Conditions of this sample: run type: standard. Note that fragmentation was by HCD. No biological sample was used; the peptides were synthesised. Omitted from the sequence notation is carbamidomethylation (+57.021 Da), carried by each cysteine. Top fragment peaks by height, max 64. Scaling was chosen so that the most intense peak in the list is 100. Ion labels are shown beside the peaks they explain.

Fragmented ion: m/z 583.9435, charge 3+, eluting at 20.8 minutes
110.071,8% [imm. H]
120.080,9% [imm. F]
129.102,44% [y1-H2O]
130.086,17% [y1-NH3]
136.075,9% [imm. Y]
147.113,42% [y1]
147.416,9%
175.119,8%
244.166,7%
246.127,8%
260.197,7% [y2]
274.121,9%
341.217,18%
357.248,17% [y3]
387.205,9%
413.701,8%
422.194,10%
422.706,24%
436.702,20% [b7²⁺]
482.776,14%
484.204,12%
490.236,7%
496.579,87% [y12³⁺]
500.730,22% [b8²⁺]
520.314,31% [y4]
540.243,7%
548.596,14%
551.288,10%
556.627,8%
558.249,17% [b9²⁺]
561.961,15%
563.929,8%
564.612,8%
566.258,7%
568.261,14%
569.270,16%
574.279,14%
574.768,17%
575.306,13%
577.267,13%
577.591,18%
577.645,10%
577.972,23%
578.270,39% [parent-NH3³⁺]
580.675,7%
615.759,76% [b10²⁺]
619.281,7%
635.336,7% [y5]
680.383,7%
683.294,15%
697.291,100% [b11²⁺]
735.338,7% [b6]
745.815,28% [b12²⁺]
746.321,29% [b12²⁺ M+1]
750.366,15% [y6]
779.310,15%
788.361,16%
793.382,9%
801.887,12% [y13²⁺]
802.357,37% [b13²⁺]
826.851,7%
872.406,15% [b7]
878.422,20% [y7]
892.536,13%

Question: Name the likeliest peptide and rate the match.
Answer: FDNRTTHQDDYPIK
Assignment confidence: high, 99%